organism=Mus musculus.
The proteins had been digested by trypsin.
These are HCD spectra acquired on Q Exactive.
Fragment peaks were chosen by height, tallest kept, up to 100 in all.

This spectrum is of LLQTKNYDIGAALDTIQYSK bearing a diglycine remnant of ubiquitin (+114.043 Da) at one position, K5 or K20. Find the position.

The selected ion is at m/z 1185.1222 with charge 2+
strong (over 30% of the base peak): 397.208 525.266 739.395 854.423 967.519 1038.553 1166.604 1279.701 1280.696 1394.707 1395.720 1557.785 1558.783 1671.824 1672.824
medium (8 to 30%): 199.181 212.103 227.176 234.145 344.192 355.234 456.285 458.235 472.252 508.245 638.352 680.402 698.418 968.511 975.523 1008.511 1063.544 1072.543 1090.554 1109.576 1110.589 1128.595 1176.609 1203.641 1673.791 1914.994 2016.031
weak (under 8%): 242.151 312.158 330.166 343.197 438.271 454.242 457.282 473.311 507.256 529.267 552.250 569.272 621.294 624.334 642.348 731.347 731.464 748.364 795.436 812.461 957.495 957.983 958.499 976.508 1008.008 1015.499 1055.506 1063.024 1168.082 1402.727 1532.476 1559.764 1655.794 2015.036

For y4 at 525.266, y11 at 1166.604 and y13 at 1394.707, K5 gives a match and placement on K20 gives none. The modification is on K5: LLQTK[GG]NYDIGAALDTIQYSK.

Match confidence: 99%
Ions assigned: 199.181: a2, 227.176: b2, 234.145: y2, 242.151: internal LQ, 312.158: internal LDT-H2O, 330.166: internal LDT, 343.197: internal LQT, 344.192: internal TK[GG], 355.234: b3, 397.208: y3, 438.271: b4-H2O, 454.242: internal QTK[GG]-H2O, 456.285: b4, 458.235: internal TK[GG]N, 472.252: internal QTK[GG], 507.256: y4-H2O, 508.245: y4-NH3, 525.266: y4, 638.352: y5, 680.402: b5-H2O, 698.418: b5, 739.395: y6, 795.436: b6-NH3, 812.461: b6, 854.423: y7, 957.495: y16++, 958.499: b7-NH3, 967.519: y8, 975.523: b7, 1008.008: y17++, 1008.511: y17++ isotope, 1038.553: y9, 1063.024: y18-H2O++, 1063.544: y18-NH3++, 1072.543: b8-H2O, 1090.554: b8, 1109.576: y10, 1110.589: y10 isotope, 1128.595: y19++, 1166.604: y11, 1176.609: p-NH3++, 1203.641: b9, 1279.701: y12, 1280.696: y12 isotope, 1394.707: y13, 1395.720: y13 isotope, 1402.727: b12, 1557.785: y14, 1558.783: y14 isotope, 1671.824: y15, 1672.824: y15 isotope, 2015.036: y17